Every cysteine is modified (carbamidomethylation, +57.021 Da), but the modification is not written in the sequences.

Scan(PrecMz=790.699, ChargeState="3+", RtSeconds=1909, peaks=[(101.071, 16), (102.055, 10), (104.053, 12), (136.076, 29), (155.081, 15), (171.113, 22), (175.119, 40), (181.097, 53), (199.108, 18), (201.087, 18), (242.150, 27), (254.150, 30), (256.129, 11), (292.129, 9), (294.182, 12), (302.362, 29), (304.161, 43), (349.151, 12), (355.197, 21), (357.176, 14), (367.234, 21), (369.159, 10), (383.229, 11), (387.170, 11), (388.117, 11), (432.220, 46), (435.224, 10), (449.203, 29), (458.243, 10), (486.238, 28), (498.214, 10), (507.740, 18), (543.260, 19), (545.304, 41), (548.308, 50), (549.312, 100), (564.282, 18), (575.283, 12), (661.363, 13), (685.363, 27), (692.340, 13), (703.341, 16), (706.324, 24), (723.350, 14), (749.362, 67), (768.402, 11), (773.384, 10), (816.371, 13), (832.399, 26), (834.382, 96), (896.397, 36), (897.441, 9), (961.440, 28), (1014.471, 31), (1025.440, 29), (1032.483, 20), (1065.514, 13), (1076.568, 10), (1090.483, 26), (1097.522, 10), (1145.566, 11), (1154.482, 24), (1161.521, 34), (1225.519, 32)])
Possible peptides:
#1 MPSAVGYQPTLAEEM[Oxidation]GM[Oxidation]LQER (secure, 99%)
PTMs: oxidation on M15 and oxidation on M17
Bonds covered: 16 of 20
From protein: ATP synthase subunit beta (atpD, Q5ZRA1)
Location: 260-280
Protein's organism: Legionella pneumophila
Residues the ladder does not order: M1-A4, P9-T10
Matched peaks: b8 = 834.382; y6 = 749.362; int(PT-18) = 181.097; y3 = 432.220; y2 = 304.161; y4 = 545.304; y1 = 175.119; y7 = 896.397; y10-64 = 1161.521; y10 = 1225.519; b10-18 = 1014.471; y8 = 1025.440; imm. Y = 136.076; y8-64 = 961.440; b5 = 486.238; y6-64 = 685.363; int(LQ) = 242.150; y9-64 = 1090.483; y7-64 = 832.399; y9 = 1154.482; b7 = 706.324; int(AV) = 171.113; int(PSAV) = 355.197; b10 = 1032.483; b6 = 543.260; int(AE) = 201.087; int(PT) = 199.108; imm. Q = 101.071; b8-18 = 816.371; y5 = 692.340; int(PSAVGY) = 575.283; int(GYQ) = 349.151; imm. M = 104.053; int(PTLA) = 383.229; int(PSA) = 256.129; b4 = 387.170; b11 = 1145.566; imm. E = 102.055; a5 = 458.243; b4-18 = 369.159; int(YQ) = 292.129

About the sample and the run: Sampled organism(s): Legionella pneumophila. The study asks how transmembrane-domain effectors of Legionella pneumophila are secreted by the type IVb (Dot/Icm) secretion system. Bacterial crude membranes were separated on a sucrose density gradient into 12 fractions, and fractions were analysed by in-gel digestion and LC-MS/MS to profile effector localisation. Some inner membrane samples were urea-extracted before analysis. The digesting enzyme was trypsin. Spectra from Q Exactive, fragmentation method HCD.